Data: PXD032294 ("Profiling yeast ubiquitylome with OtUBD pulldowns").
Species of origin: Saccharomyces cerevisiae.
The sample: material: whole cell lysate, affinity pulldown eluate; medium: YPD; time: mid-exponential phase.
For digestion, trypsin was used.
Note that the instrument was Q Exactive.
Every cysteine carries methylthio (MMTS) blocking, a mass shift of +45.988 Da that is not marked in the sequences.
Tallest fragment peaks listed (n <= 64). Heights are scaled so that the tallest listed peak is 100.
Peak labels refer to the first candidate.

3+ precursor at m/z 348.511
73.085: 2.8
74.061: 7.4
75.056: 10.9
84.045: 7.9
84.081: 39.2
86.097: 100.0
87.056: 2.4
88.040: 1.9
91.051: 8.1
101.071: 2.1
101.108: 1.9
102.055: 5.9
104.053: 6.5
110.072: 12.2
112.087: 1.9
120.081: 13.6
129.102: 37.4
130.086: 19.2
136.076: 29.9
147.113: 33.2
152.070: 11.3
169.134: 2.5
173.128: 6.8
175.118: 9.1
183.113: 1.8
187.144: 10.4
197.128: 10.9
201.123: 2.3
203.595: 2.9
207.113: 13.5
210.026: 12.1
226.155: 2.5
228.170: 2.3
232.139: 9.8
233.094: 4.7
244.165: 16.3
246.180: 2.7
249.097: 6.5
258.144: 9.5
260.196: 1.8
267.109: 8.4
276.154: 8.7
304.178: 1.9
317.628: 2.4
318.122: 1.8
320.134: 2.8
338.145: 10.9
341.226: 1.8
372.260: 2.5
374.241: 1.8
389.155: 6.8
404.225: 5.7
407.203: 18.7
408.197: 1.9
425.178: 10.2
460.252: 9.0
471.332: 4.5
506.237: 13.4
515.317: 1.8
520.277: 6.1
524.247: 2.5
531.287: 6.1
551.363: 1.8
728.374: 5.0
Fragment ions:
- y1, 147.113
- y1++, 74.061
- y2, 276.154
- y3, 407.203
- y4, 520.277
- b2, 267.109
- b3, 338.145
- b4, 425.178
- b5, 524.247
- y1-H2O, 129.102
- y1-NH3, 130.086
- y2-H2O, 258.144
- b2-H2O, 249.097
- b3-H2O, 320.134
- b5-H2O, 506.237
- a1, 102.055
- imm E-H2O, 84.045
- imm K-NH3, 84.081
- imm L/I, 86.097
- imm K, 101.108
- imm M, 104.053
- imm H, 110.072
Peptide call: EHASVIMEK, 99%
Molecular formula: C44H74N12O15S
Calculated mass: 1042.5117 Da
Share of listed intensity explained: 59%
Bond coverage: 7 of 8
From protein: eIF-2-alpha kinase activator GCN1 (GCN1, P33892)
Residues: 669-677
Taxon: Saccharomyces cerevisiae
Precursor neutral mass: 1042.511 Da
Order taken from the database: E1-H2